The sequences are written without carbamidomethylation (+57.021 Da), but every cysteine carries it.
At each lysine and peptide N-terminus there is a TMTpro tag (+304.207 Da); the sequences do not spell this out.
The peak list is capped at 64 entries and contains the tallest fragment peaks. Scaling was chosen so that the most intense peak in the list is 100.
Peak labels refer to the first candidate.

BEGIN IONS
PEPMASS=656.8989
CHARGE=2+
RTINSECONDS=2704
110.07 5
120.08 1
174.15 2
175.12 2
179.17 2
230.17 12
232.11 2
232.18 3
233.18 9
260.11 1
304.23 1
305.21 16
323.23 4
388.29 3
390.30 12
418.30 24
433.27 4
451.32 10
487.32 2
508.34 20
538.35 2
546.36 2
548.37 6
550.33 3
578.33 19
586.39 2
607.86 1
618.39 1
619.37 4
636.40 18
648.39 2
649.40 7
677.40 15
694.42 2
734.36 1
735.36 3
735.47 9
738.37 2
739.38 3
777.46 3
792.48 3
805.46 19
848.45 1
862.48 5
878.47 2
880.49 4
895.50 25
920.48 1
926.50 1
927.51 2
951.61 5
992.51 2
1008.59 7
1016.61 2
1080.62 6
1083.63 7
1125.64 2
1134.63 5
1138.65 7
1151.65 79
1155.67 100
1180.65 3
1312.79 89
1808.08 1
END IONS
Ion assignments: {"451.32": "y1 +K", "508.34": "y2 +G", "636.40": "y3 +Q", "895.50": "y6 +GMA", "418.30": "b1 +L", "677.40": "b4 +GMA", "805.46": "b5 +Q", "862.48": "b6 +G", "618.39": "y3-H2O", "619.37": "y3-NH3", "878.47": "y6-NH3", "390.30": "a1", "649.40": "a4", "777.46": "a5", "648.39": "p-NH3^2+", "1312.79": "p", "260.11": "GMA internal", "305.21": "cleaved tag"}
Putative peptide: LGMAQGK
Est. probability: 25%

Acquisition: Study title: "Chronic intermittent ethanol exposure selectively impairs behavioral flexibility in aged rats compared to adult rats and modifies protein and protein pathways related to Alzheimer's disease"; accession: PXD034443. The sample originates from Rattus norvegicus. The sample: material: hippocampus; time: aged (70 weeks old at start); tmt mix: ethanol gavage and water gavage rats; fraction: 13. Digestion: trypsin. Instrument used: Q Exactive HF.